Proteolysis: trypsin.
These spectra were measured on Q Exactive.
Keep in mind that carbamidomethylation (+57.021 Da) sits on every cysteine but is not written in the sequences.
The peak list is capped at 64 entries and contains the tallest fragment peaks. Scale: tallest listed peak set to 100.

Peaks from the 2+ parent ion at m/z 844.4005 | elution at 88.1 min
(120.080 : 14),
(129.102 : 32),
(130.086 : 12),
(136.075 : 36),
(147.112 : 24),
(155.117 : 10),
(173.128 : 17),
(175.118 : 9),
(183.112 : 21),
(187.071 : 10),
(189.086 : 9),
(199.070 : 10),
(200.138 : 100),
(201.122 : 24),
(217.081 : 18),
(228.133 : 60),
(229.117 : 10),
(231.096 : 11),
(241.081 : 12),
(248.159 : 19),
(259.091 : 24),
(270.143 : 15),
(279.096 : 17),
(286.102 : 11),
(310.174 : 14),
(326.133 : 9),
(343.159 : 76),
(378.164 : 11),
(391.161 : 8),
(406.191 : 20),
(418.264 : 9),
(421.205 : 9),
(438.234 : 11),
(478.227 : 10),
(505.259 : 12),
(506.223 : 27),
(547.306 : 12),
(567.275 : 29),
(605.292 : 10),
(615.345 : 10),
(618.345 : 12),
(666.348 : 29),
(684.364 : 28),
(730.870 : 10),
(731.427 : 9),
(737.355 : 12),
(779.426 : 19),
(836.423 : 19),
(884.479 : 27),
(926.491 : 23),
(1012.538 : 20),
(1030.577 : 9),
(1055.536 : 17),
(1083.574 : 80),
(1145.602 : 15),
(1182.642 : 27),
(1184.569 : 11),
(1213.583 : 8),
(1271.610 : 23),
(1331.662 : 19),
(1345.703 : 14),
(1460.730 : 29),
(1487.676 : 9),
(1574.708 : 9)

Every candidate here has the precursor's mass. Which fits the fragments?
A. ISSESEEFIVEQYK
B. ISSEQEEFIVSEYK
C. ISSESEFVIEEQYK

Choice A, ISSESEEFIVEQYK. Matched b and y ions stand at 13 for A, 6 for B and 10 for C.

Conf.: 90%
Assignments: 120.080 [imm. F], 129.102 [y1-H2O], 130.086 [y1-NH3], 136.075 [imm. Y], 147.112 [y1], 173.128 [a2], 183.112 [b2-H2O], 201.122 [b2], 270.143 [b3-H2O], 310.174 [y2], 421.205 [y3-NH3], 438.234 [y3], 567.275 [y4], 666.348 [y5], 779.426 [y6], 926.491 [y7], 1055.536 [y8], 1184.569 [y9], 1271.610 [y10], 1487.676 [y12], 1574.708 [y13]
Likely co-fragmented peptide: NIDYVAQSIHEAVTK (2+), giving 228.133 [b2], 248.159 [y2], 343.159 [b3], 418.264 [y4], 506.223 [b4], 547.306 [y5], 605.292 [b5], 684.364 [y6], 884.479 [y8], 1012.538 [y9], 1083.574 [y10], 1182.642 [y11], 1345.703 [y12], 1460.730 [y13]